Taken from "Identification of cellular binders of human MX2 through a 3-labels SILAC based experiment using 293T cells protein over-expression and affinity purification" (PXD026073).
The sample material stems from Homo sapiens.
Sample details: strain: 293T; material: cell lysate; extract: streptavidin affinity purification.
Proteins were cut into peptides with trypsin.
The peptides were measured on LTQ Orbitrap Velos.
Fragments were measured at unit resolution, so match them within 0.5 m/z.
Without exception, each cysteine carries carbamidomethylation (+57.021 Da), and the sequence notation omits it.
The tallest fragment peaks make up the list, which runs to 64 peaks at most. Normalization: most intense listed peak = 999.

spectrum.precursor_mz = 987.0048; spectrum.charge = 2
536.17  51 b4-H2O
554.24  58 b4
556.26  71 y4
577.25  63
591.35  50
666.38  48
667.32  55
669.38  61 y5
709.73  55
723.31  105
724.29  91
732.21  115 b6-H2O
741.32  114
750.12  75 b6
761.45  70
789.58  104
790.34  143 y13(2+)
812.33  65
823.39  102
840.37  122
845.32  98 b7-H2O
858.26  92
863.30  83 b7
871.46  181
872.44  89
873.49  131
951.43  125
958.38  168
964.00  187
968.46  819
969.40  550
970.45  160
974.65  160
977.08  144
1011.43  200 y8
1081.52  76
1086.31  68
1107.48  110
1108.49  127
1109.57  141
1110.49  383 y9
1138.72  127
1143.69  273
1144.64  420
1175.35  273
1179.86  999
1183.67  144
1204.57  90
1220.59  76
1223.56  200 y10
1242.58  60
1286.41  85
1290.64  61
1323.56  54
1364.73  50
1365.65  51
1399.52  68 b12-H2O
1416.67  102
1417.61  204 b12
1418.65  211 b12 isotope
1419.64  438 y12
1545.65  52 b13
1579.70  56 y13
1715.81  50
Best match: ETYCPVIVDNLIQLCK(+8)
Assignment confidence: almost certain
Elemental formula: C80[13C]6H141N19[15N]2O27S2
Calculated mass: 1971.9889 Da
Error: +3.1 ppm
Share of listed intensity explained: 26%
Cleavages seen: 8 of 15
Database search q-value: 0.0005
From protein: Large ribosomal subunit protein mL37 (MRPL37, Q9BZE1)
Location: 174-189
Taxon: Homo sapiens
Neutral mass: 1971.995 Da
Residues the ladder does not order: E1-Y3, P5-V6, D9-L11, L14-K16